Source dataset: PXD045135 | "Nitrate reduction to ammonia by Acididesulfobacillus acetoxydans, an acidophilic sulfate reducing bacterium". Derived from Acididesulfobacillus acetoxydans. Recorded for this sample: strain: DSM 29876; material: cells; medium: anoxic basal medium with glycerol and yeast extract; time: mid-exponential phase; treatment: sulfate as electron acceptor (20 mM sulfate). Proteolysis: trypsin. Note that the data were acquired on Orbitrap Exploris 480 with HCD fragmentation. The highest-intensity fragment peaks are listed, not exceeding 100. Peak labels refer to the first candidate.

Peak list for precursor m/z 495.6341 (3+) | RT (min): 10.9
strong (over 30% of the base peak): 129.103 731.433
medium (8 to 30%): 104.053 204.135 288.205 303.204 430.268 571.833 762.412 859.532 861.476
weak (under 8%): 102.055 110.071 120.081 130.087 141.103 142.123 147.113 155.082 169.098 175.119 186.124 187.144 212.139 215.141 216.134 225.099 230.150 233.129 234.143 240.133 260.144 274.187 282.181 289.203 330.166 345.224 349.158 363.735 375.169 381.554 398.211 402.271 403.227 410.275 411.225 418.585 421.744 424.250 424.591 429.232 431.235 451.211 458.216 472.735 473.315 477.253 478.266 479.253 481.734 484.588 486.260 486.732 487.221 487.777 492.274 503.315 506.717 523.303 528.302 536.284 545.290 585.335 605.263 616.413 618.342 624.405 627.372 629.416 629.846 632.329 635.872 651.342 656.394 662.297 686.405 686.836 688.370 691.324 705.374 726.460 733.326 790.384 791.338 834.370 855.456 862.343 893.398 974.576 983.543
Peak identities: 175.12 y1+ +R, 288.21 y2+ +I, 403.23 y3+ +D, 762.41 y7+, 861.48 y8+ +V, 431.24 y8++, 974.58 y9+ +I, 487.78 y9++, 523.30 y10++ +A, 571.83 y11++ +P, 381.55 y11+++, 635.87 y12++ +K, 686.41 y13++ +T, 215.14 b2+ +LT, 624.41 b6+, 688.37 y6-NH3+, 627.37 y12-NH3++, 187.14 a2+
Candidates:
#1 LTKPAIVGSSKDIR: 99%
Calculated mass: 1483.8722 Da | Precursor mass error: +5.5 ppm | Share of listed intensity explained: 19% | Bonds covered: 10 of 13 | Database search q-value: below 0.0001 | Species: Acididesulfobacillus acetoxydans | Residues the ladder does not order: G8-K11
Likely co-fragmented peptide: MKDLTVVGK/2 at m/z 495.79, with 147.11 y1+, 204.14 y2+, 260.14 b2+, 303.20 y3+, 375.17 b3+, 402.27 y4+, 731.43 y7+